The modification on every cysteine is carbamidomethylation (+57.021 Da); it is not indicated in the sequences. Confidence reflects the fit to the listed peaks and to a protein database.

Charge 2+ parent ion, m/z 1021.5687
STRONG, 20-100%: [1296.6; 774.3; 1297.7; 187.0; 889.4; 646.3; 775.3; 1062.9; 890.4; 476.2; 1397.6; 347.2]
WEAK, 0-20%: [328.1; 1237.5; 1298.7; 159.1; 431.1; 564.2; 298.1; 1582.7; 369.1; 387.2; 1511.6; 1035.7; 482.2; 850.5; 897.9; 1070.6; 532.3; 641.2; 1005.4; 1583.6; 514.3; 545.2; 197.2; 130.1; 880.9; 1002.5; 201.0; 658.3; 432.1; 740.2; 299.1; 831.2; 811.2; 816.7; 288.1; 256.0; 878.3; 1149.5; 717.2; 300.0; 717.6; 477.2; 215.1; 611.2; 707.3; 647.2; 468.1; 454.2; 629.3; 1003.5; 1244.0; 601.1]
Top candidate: TPVYALTPEQLGQTGVVLR, probability 90%
Formula: C92H152N24O28
Calculated mass: 2041.1208 Da
Matched intensity: 26%
Backbone bonds with an ion: 7 of 18
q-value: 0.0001
Precursor neutral mass: 2041.123 Da
Residues the ladder does not order: T1-V3, Y4-A5, P8-E9, Q10-V16, L18-R19
What each peak is:
288.1 → y2
298.1 → b3
369.1 → y3-18
387.2 → y3
468.1 → y4-18
514.3 → b5-18
532.3 → b5
1070.6 → y10
1296.6 → y12
1297.7 → y12 iso1
1397.6 → y13

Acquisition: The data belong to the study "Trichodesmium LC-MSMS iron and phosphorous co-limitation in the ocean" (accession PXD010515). Source species: Trichodesmium erythraeum IMS101. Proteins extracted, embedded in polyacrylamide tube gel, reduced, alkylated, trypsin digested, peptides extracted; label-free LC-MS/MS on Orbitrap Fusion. Experimental condition: strain: IMS101. The sample was digested using trypsin. Data acquired on Orbitrap Fusion. Low-resolution MS/MS; allow 0.5 m/z on fragment masses.